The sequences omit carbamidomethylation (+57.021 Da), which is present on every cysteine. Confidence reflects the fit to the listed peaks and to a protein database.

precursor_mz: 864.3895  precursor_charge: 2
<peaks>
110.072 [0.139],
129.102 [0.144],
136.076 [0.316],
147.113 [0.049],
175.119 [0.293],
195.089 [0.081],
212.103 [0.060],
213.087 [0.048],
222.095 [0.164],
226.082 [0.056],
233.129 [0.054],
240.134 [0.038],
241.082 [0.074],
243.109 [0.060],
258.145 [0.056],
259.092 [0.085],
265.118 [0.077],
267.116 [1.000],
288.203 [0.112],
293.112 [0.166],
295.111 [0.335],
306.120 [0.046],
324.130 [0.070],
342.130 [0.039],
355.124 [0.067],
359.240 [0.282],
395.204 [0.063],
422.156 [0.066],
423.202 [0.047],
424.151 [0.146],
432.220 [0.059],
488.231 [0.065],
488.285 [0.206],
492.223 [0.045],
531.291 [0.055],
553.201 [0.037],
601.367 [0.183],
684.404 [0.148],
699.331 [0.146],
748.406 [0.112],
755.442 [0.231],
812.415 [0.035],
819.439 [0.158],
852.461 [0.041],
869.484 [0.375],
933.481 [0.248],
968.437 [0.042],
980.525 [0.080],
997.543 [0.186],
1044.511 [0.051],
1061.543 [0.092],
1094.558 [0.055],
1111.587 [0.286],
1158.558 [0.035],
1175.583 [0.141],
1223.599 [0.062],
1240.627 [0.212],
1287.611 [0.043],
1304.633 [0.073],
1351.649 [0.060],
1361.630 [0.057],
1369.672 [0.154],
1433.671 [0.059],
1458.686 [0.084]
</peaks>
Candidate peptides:
* MYEENQNAM(ox)IEALR (99%)
Modifications: oxidation on M9
Precursor mass error: -0.6 ppm
Share of listed intensity explained: 74%
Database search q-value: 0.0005
Measured neutral mass: 1726.764 Da
Identified fragments: 175.119 [y1 +R]; 288.203 [y2 +L]; 359.240 [y3 +A]; 488.285 [y4 +E]; 601.367 [y5 +I]; 748.406 [y6 +M(ox)]; 819.439 [y7 +A]; 933.481 [y8 +N]; 1061.543 [y9 +Q]; 1175.583 [y10 +N]; 1304.633 [y11 +E]; 1433.671 [y12 +E]; 295.111 [b2 +MY]; 424.151 [b3 +E]; 553.201 [b4 +E]; 684.404 [y6-CH4SO]; 755.442 [y7-CH4SO]; 869.484 [y8-CH4SO]; 997.543 [y9-CH4SO]; 1044.511 [y9-NH3]; 1111.587 [y10-CH4SO]; 1158.558 [y10-NH3]; 1240.627 [y11-CH4SO]; 1287.611 [y11-NH3]; 1369.672 [y12-CH4SO]; 267.116 [a2]; 241.082 [internal EE-H2O]; 243.109 [internal NQ]; 259.092 [internal EE]; 265.118 [internal YE-CO]; 293.112 [internal YE]; 422.156 [internal YEE]; 136.076 [Y immonium]

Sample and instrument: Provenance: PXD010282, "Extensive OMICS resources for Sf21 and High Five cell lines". Organisms in this study: Spodoptera frugiperda and Trichoplusia ni. Recorded for this sample: strain: Sf21; material: cells; extract: tryptic peptides, high pH reversed-phase prefractionated; method: MaxQuant Andromeda peak list, HCD FTMS. Digestion of the proteins employed trypsin. Processing: isotope clusters collapsed and converted to charge 1; other peaks left as measured.